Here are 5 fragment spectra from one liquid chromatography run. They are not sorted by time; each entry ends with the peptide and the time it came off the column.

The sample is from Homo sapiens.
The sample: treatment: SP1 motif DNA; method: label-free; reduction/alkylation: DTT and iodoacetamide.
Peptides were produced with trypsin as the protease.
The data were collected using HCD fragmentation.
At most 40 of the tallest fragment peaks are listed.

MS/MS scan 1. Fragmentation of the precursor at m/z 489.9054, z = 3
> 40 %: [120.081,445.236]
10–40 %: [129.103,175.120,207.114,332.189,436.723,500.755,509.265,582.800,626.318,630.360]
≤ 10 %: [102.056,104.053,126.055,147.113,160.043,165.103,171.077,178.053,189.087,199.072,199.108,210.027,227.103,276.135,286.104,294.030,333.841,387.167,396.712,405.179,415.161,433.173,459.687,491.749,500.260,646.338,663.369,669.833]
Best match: ESSFQPEAGFGRR
Certainty: near certain, 99%
Annotation: y1 175.120 | y6 663.369 | y6 2+ 332.189 | y7 2+ 396.712 | y8 2+ 445.236 | y9 2+ 509.265 | y10 2+ 582.800 | y11 2+ 626.318 | y12 2+ 669.833 | y6-NH3 646.338 | y8-NH3 2+ 436.723 | y9-H2O 2+ 500.260 | y9-NH3 2+ 500.755 | b2-H2O 199.072 | b3-H2O 286.104 | b4-H2O 433.173 | a1 102.056 | a2 189.087 | internal PE-CO 199.108 | internal PE 227.103 | internal FQ 276.135 | internal EAGF 405.179 | Imm-F 120.081
RT: 43.3 min

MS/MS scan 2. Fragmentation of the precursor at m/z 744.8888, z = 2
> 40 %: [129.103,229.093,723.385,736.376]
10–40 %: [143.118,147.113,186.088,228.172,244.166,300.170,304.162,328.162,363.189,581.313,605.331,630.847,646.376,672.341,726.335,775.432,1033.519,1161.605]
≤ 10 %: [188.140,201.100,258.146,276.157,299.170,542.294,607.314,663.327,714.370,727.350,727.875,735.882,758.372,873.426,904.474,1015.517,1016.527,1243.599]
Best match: (carb)-GQVKEEGINKSEK
Certainty: near certain, 99%
Annotation: y1 147.113 | y2 276.157 | y3 363.189 | y5 605.331 | y7 775.432 | y8 904.474 | y9 1033.519 | y10 1161.605 | y10 2+ 581.313 | y11 2+ 630.847 | b2 229.093 | b3 328.162 | b11 2+ 607.314 | y1-H2O 129.103 | y2-H2O 258.146 | y9-H2O 1015.517 | b12-NH3 2+ 663.327 | a2 201.100 | a3 300.170 | precursor-H2O 2+ 735.882 | precursor-NH3 2+ 736.376 | internal VK 228.172
RT: 15.5 min

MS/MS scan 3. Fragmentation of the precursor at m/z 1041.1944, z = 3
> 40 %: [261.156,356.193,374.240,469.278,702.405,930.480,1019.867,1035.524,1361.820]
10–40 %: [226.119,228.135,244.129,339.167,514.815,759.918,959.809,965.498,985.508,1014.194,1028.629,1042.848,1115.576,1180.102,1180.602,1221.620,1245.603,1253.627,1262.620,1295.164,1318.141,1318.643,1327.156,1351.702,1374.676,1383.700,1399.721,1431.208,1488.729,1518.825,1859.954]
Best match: NLQLFM(ox)ENKQPEDDLFDRLNTGILNK
Certainty: near certain, 99%
Annotation: y2 261.156 | y3 374.240 | y9 1028.629 | y9 2+ 514.815 | y12 2+ 702.405 | y13 1518.825 | y13 2+ 759.918 | y16 1859.954 | y16 2+ 930.480 | y19 2+ 1115.576 | y20 2+ 1180.102 | y21 2+ 1253.627 | y22 2+ 1327.156 | y23 2+ 1383.700 | b2 228.135 | b3 356.193 | b4 469.278 | b10 1262.620 | b12 1488.729 | b22 2+ 1318.141 | b23 2+ 1374.676 | b24 2+ 1431.208 | y2-NH3 244.129 | y17-H2O 2+ 985.508 | y21-CH4SO 2+ 1221.620 | y22-NH3 2+ 1318.643 | y23-CH4SO 2+ 1351.702 | b3-NH3 339.167 | b10-NH3 1245.603 | precursor-CH4SO 3+ 1019.867 | precursor-NH3 3+ 1035.524 | internal QP 226.119 | y20 2+ iso1 1180.602
RT: 108.2 min

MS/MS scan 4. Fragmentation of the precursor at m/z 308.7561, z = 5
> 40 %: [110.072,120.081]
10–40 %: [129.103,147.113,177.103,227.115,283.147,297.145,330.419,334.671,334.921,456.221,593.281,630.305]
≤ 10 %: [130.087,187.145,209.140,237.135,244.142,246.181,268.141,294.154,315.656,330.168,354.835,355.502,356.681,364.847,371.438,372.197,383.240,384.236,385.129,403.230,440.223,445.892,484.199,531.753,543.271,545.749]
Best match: GFSRPDHLSC(cam)HVK
Certainty: near certain, 99%
Annotation: y1 147.113 | y2 246.181 | y3 383.240 | y4 543.271 | y5 630.305 | y5 2+ 315.656 | y6 2+ 372.197 | y7 3+ 294.154 | y9 3+ 364.847 | y11 3+ 445.892 | y1-H2O 129.103 | y1-NH3 130.087 | a2 177.103 | internal HV-CO 209.140 | internal HV 237.135 | internal SR 244.142 | internal SC(cam)H 385.129 | internal SRPD 456.221 | internal SC(cam)HV 484.199 | Imm-H 110.072 | Imm-F 120.081
RT: 24.9 min

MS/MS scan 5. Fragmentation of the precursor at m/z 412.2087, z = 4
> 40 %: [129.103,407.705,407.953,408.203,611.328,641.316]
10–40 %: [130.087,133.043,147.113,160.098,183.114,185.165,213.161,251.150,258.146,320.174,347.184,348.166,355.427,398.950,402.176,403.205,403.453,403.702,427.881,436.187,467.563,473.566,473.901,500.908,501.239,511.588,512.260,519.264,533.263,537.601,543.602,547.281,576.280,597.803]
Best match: QVHSTERPFKC(cam)EK
Certainty: near certain, 99%
Annotation: y1 147.113 | y3 436.187 | y8 2+ 547.281 | y9 2+ 597.803 | y10 2+ 641.316 | y10 3+ 427.881 | y11 3+ 473.566 | y11 4+ 355.427 | y1-H2O 129.103 | y1-NH3 130.087 | y2-H2O 258.146 | b3-H2O 347.184 | b3-NH3 348.166 | b9-NH3 2+ 533.263 | precursor-H2O 4+ 407.705 | precursor-NH3 4+ 407.953 | Imm-C(cam) 133.043 | precursor-NH3 4+ iso1 408.203 | y11 3+ iso1 473.901
RT: 11.8 min